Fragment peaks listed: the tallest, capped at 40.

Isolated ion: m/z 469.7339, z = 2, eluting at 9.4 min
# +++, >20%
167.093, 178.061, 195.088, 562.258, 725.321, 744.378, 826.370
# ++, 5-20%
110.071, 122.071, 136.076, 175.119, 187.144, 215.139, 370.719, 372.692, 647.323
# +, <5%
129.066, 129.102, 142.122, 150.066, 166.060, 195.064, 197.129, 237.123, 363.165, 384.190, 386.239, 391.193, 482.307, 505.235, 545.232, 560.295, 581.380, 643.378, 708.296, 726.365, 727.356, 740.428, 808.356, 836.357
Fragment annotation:
* 175.119 = y1 +R
* 560.295 = y4 +AQW
* 647.323 = y5 +S
* 744.378 = y6 +P
* 372.692 = y6++
* 195.088 = b2 +GH
* 726.365 = y6-H2O
* 727.356 = y6-NH3
* 167.093 = a2
* 110.071 = imm. H
Possible identities:
- GHPSAQWR | confident
Calculated mass: 937.4518 Da; Mass error: +1.5 ppm; Share of listed intensity explained: 47%; Backbone bonds with an ion: 4 of 7; From protein: Phosphomethylpyrimidine synthase (thiC, B2UN46); Order not fixed by the main ion series: G1-H2, A5-W7
Likely co-fragmented peptide: GAAPSAVPAAK (2+), giving b2 129.066, b5 384.190, y4 386.239, y7 643.378, y8 740.428

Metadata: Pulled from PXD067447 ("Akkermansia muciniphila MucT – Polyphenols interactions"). Sample from Akkermansia muciniphila ATCC BAA-835. Recorded for this sample: strain: MucT (ATCC BAA-835); material: cells; medium: basal medium; treatment: vehicle control; time: 12 h. Proteins were cut into peptides with trypsin. Fragmentation by HCD; spectra measured on Orbitrap Exploris 480.